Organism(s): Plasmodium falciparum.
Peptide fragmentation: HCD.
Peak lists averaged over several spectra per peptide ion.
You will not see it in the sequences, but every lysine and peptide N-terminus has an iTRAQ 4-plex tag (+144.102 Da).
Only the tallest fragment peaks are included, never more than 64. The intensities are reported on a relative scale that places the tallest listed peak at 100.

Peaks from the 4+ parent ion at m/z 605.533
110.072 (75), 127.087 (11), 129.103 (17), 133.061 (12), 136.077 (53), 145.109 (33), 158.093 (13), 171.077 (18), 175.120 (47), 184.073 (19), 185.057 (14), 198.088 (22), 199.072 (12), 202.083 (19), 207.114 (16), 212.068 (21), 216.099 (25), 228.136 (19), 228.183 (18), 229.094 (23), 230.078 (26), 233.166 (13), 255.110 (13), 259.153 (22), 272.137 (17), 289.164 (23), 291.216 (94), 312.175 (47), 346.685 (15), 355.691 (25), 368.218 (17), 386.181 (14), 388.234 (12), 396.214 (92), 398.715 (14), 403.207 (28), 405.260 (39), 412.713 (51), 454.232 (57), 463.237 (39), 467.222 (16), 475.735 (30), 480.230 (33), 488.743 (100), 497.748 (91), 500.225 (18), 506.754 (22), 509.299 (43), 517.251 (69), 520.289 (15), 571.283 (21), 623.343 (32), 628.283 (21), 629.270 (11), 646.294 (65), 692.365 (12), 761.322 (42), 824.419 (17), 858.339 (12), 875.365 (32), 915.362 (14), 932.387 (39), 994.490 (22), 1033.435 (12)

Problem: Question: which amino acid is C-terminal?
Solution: It is arginine (R).

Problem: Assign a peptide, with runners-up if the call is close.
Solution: NHINSNTSFLNTGNDENNNR - 0.99

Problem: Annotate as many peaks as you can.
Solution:
175.120  y1+
289.164  y2+
403.207  y3+
517.251  y4+
646.294  y5+
761.322  y6+
875.365  y7+
932.387  y8+
1033.435  y9+
259.153  b1+
396.214  b2+
509.299  b3+
623.343  b4+
312.175  b4++
355.691  b5++
824.419  b6+
412.713  b6++
463.237  b7++
506.754  b8++
158.093  y1-NH3+
272.137  y2-NH3+
386.181  y3-NH3+
500.225  y4-NH3+
628.283  y5-H2O+
629.270  y5-NH3+
858.339  y7-NH3+
915.362  y8-NH3+
692.365  b5-H2O+
346.685  b5-H2O++
454.232  b7-H2O++
994.490  b8-H2O+
497.748  b8-H2O++
571.283  b9-H2O++
368.218  a2+
184.073  internal NS-H2O
198.088  internal NT-H2O
202.083  internal NS
216.099  internal NT
228.136  internal IN
229.094  internal NN
230.078  internal ND
110.072  imm(H)
145.109  intact tag

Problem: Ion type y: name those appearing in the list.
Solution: y1, y2, y3, y4, y5, y6, y7, y8 and y9.

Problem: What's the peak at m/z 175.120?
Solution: m/z 175.120 is assigned as y1+, that is, the last residue (R), charge 1+.

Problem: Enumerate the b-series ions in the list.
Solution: b1, b2, b3, b4, b5, b6, b7 and b8.